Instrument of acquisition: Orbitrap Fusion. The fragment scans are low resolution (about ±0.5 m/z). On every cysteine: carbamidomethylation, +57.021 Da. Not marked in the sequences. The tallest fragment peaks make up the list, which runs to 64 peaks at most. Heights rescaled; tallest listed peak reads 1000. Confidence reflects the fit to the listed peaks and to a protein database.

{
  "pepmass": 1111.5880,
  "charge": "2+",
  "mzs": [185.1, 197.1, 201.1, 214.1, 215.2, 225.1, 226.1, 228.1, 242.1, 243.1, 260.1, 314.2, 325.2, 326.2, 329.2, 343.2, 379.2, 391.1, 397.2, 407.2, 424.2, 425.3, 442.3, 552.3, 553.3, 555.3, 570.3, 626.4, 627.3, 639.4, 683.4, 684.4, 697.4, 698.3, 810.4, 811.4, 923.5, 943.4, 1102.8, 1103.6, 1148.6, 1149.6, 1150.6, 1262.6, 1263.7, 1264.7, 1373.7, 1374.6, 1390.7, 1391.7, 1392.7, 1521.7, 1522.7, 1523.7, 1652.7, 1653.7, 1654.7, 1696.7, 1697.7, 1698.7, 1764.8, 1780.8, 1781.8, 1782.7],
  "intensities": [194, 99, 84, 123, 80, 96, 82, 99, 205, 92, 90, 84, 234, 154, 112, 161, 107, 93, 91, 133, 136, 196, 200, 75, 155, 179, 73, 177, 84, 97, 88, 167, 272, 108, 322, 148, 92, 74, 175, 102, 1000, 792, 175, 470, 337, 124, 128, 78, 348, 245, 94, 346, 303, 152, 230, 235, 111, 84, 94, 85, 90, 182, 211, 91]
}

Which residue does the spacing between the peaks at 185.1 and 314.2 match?
A difference of 129.1 is observed; it matches glutamate (E), residue mass 129.0.

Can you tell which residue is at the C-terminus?
Arginine, i.e. R.

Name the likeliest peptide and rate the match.
QLTVQMMQNPQILAALQER(+10.01)
Certainty: 99%
Competing matches: none

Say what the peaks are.
185.1 = y(1) | 314.2 = y(2) | 555.3 = y(4) | 626.4 = y(5) | 697.4 = y(6) | 810.4 = y(7) | 923.5 = y(8) | 1148.6 = y(10) | 1262.6 = y(11) | 1390.7 = y(12) | 1521.7 = y(13) | 1652.7 = y(14) | 242.1 = b(2) | 343.2 = b(3) | 570.3 = b(5) | 1373.7 = y(12)-NH3 | 225.1 = b(2)-NH3 | 325.2 = b(3)-H2O | 425.3 = b(4)-NH3 | 552.3 = b(5)-H2O | 553.3 = b(5)-NH3 | 683.4 = b(6)-H2O | 684.4 = b(6)-NH3 | 943.4 = b(8)-NH3 | 214.1 = a(2) | 424.2 = b(4)-H2O or y(3)-H2O | 442.3 = b(4) or y(3) | 1102.8 = prec-H2O^2 | 627.3 = y(5)+i | 698.3 = y(6)+i | 811.4 = y(7)+i | 1149.6 = y(10)+i | 1263.7 = y(11)+i | 1374.6 = y(12)-NH3+i | 1391.7 = y(12)+i | 1522.7 = y(13)+i | 1653.7 = y(14)+i

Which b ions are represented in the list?
b2, b3 and b5.

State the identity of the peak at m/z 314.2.
That's y(2) at m/z 314.2, in other words the last 2 residues (ER), charge 1+.